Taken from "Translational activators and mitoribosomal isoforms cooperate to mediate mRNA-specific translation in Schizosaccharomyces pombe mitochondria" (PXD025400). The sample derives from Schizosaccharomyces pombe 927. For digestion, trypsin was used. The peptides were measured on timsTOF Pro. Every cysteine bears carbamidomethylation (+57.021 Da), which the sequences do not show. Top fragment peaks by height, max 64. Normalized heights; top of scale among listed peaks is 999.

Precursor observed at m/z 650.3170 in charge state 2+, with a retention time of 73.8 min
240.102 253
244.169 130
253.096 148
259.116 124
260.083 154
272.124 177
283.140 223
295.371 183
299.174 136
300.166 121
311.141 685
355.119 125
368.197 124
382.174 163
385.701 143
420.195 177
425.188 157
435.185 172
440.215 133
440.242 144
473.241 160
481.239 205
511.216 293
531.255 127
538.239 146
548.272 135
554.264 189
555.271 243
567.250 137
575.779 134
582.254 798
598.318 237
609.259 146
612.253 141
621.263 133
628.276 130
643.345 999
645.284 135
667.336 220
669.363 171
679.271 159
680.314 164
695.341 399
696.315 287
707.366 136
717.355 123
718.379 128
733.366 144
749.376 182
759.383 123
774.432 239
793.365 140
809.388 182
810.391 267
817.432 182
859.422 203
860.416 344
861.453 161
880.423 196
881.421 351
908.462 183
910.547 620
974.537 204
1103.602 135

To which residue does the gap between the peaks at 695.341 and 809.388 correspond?
Observed difference: 114.047. Matching residue: asparagine (N). Residue mass: 114.043.

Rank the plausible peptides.
YFAEAINAVTSN
Reliability: secure, 99%

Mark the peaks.
internal AEA 272.124
a2 283.140
internal AIN 299.174
b2 311.141
b3 382.174
y5-H2O 473.241
b4 511.216
a5 554.264
b5 582.254
b6 695.341
y7 718.379
b7 809.388
b8 880.423